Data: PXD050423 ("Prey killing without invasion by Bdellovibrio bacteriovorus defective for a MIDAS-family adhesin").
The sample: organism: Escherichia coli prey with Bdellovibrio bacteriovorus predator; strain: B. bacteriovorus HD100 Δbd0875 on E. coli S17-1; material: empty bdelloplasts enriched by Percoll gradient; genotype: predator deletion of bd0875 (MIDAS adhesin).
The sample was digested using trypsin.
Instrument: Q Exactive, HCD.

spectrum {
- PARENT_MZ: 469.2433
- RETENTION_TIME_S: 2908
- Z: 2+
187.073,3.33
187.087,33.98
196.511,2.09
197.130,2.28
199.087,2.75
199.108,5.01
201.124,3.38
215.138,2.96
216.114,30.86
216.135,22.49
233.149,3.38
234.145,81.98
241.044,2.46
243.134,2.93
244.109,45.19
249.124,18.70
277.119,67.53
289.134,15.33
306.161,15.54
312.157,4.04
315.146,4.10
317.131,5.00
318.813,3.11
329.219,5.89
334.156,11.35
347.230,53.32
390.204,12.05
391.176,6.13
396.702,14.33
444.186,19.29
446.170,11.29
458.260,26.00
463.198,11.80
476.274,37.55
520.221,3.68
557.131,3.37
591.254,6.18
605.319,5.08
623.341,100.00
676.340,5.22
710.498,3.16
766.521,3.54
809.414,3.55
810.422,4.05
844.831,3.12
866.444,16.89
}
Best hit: AGWFELSK
Certainty: 99%
PTMs: none | Chemical formula: C45H64N10O12 | Precursor mass error: +1.6 ppm | Share of listed intensity explained: 81% | Bond coverage: 6 of 7 | Precursor neutral mass: 936.472 Da | Residues whose order the peaks leave open: S7-K8
Peak assignments:
201.124  internal LS
215.138  internal EL-CO
216.114  internal GW-CO
216.135  y2-H2O
234.145  y2
243.134  internal EL
244.109  internal GW
249.124  internal FE-CO
277.119  internal FE
306.161  internal WF-CO
315.146  b3
329.219  y3-H2O
334.156  internal WF
347.230  y3
390.204  internal FEL
391.176  internal GWF
396.702  y6-NH3 2+
458.260  y4-H2O
463.198  internal WFE
476.274  y4
520.221  internal GWFE
591.254  b5
623.341  y5
809.414  y6
866.444  y7